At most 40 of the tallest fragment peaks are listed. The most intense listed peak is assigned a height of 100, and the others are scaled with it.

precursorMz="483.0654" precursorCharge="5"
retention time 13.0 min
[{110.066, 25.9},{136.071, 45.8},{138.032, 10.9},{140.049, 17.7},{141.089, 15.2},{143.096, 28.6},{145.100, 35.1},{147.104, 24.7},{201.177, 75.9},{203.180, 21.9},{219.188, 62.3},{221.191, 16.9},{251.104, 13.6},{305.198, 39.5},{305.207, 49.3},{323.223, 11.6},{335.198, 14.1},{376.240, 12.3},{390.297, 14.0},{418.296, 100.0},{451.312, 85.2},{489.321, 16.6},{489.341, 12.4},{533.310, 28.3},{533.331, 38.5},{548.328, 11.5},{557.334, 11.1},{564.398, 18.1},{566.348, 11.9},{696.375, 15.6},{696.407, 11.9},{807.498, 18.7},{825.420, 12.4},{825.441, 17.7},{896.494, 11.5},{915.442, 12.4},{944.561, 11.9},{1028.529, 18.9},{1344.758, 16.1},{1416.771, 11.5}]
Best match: (+304.21)-IDYEAVSTDK(+304.21)DDK(+304.21)
Confidence in the match: 99%
PTMs: an iTRAQ 8-plex tag on the N-terminus, an iTRAQ 8-plex tag on K10 and an iTRAQ 8-plex tag on K13
Elemental formula: C84[13C]21H171N24[15N]3O36
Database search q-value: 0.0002
Observed mass: 2410.291 Da
Peak identities: 390.30 [a1], 418.30 [b1], 451.31 [y1], 533.33 [b2], 548.33 [y2-18], 557.33 [y4^2+], 566.35 [y2], 696.38 [b3], 825.42 [b4], 1416.77 [y7]

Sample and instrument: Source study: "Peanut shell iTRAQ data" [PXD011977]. This sample is of Arachis hypogaea origin. Proteomic identification and quantitation of peanut shells under different treatment conditions. Samples were iTRAQ-labelled, pooled into two multiplexed sets, and each set was separated into high-pH reversed-phase fractions analysed by LC-MS/MS. Experimental condition: run type: fraction series; material: shell; extract: high-pH reversed-phase peptide fraction; itraq channels: mixed treatment conditions. Cleavage enzyme: trypsin. Mass spectrometer: TripleTOF 5600.